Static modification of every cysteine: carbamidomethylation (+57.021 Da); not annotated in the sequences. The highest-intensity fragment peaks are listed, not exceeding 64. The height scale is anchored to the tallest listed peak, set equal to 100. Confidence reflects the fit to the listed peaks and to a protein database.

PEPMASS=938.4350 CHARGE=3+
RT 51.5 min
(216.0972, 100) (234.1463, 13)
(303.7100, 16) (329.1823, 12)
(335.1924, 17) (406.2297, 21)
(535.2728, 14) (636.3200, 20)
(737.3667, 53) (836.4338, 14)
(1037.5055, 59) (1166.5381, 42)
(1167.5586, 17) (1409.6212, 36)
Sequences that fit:
1) SQISNDSNTSVVTANEESNVTTEATSK (very likely, 90%)
Mods: none | Theoretical neutral mass: 2812.2846 Da | Backbone bonds with an ion: 11 of 26 | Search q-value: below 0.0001 | Observed mass: 2812.283 Da
Explained peaks: 216.0972 = b2 | 234.1463 = y2 | 329.1823 = b3 | 335.1924 = y3 | 406.2297 = y4 | 535.2728 = y5 | 636.3200 = y6 | 737.3667 = y7 | 836.4338 = y8 | 1037.5055 = y10 | 1409.6212 = y13

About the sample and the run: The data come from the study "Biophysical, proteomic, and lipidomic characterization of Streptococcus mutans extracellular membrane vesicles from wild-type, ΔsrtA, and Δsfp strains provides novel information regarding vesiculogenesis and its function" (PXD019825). The material is from Streptococcus mutans serotype C. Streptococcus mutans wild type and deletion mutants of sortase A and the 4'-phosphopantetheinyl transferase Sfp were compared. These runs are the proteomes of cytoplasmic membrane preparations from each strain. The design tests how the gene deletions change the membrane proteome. Sample details: material: cytoplasmic membrane; medium: Terleckyj defined medium; genotype: srtA deletion. Digested with trypsin. Spectrometer: Q Exactive HF.